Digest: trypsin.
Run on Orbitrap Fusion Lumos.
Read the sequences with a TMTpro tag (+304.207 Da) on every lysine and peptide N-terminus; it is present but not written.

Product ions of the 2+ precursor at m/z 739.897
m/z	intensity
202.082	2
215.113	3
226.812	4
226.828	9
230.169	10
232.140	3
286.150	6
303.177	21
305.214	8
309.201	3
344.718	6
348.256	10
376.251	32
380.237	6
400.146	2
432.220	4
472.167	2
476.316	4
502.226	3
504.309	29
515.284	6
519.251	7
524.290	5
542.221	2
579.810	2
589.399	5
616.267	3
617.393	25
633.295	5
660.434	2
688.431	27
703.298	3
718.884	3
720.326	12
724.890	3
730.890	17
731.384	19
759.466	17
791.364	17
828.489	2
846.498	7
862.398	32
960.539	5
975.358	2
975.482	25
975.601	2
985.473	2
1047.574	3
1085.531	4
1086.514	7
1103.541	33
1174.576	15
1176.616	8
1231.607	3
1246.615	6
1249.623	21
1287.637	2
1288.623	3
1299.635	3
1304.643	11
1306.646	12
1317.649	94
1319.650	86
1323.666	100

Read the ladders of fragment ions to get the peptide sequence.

The precursor ion (m/z 739.897, charge 2+) has a neutral mass of 1477.779 Da.

Starting from water plus a proton (19.018), the y series reads from the C-terminus:
y2 232.140: +213.122 = maybe G + R, or N + V; order not shown
y3 303.177: +71.037 = A
y4 432.220: +129.043 = E
y5 519.251: +87.031 = S
y6 633.295: +114.044 = N
y7 720.326: +87.031 = S
y8 791.364: +71.038 = A
y9 862.398: +71.034 = A
y10 975.482: +113.084 = L/I
y11 1103.541: +128.059 = Q
MH+ minus the last y ion: 375.25 = A with the terminal +304.21

b series, read from the N-terminus, beginning at a proton (1.007):
b1 376.251: +375.244 = A with the terminal +304.21
b2 504.309: +128.058 = Q
b3 617.393: +113.084 = L/I
b4 688.431: +71.038 = A
b5 759.466: +71.035 = A
b6 846.498: +87.032 = S
b7 960.539: +114.041 = N
b8 1047.574: +87.035 = S
b9 1176.616: +129.042 = E
From the final b ion to the whole peptide (MH+ minus water): 284.16 = maybe Q + R; order not shown

Combined: AQLAASNSEA[213.122 Da]. These steps give only the mass of each gap. Leu and Ile weigh the same, so both are written L.

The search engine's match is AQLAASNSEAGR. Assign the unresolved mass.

Gap 213.122 -> GR (213.123)
Calculated mass 1477.781 Da; observed 1477.779 Da.

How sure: 99%
Peak annotations: 1103.541 (y11); 862.398 (y9); 376.251 (b1); 504.309 (b2); 688.431 (b4); 617.393 (b3); 975.482 (y10); 303.177 (y3); 731.384 (p-NH3++); 759.466 (b5); 791.364 (y8); 730.890 (p-H2O++); 720.326 (y7); 348.256 (a1); 305.214 (intact tag); 1176.616 (b9); 846.498 (b6); 1086.514 (y11-NH3); 519.251 (y5); 286.150 (y3-NH3); 589.399 (a3); 633.295 (y6); 960.539 (b7); 1085.531 (y11-H2O); 432.220 (y4); 476.316 (a2); 616.267 (y6-NH3); 1047.574 (b8); 215.113 (y2-NH3); 502.226 (y5-NH3); 232.140 (y2); 703.298 (y7-NH3); 828.489 (b6-H2O); 1287.637 (b11-NH3); 660.434 (a4); 202.082 (int(SN))